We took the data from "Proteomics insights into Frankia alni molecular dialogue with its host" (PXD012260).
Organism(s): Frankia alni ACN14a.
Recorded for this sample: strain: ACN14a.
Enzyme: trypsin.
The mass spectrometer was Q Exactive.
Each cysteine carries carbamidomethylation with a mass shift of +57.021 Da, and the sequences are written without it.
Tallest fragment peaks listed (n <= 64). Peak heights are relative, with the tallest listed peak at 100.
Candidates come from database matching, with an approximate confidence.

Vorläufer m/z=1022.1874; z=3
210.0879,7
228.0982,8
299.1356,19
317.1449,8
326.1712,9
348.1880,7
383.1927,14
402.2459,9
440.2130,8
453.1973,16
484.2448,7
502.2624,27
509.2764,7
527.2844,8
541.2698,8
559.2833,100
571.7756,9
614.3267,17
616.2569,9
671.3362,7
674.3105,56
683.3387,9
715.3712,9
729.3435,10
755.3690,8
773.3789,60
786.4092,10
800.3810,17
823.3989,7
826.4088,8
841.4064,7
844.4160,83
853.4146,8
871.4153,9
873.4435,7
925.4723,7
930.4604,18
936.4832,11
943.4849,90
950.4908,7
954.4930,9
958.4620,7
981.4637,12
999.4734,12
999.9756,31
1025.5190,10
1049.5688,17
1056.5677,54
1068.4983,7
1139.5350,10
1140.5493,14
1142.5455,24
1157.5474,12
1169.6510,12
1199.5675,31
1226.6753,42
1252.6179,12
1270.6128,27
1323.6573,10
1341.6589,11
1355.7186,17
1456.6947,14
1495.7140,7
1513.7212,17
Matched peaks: 559.2833: y7, 943.4849: y11, 844.4160: y10, 773.3789: y9, 674.3105: y8, 1056.5677: y12, 1226.6753: y14, 502.2624: y6, 299.1356: b4-H2O, 1355.7186: y15, 800.3810: b9, 1513.7212: b18, 1456.6947: b17, 383.1927: GPVE internal, 1169.6510: y13, 999.4734: b12, 981.4637: b12-H2O, 1252.6179: b15-H2O, 1157.5474: b14, 1341.6589: b16, 1323.6573: b16-H2O, 1139.5350: b14-H2O, 326.1712: PVE internal, 871.4153: b10, 317.1449: b4, 228.0982: b3-H2O, 826.4088: y10-H2O, 755.3690: y9-H2O, 527.2844: b6, 541.2698: y7-H2O, 925.4723: y11-H2O, 671.3362: b8, 1068.4983: b13-H2O, 509.2764: b6-H2O, 1495.7140: b18-H2O, 348.1880: y4
Sequence: GTSAPLGSEAGASALADGPVEGLIVAVDGPGGSGK
Confidence in the match: 99%
Other candidates: none close
Modifications: none | Molecular formula: C130H214N36O49 | Monoisotopic mass: 3063.5360 Da | Precursor error: +1.4 ppm | Matched intensity: 69% | Cleavages seen: 21 of 34 | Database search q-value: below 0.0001 | Organism: Frankia alni | Precursor neutral mass: 3063.540 Da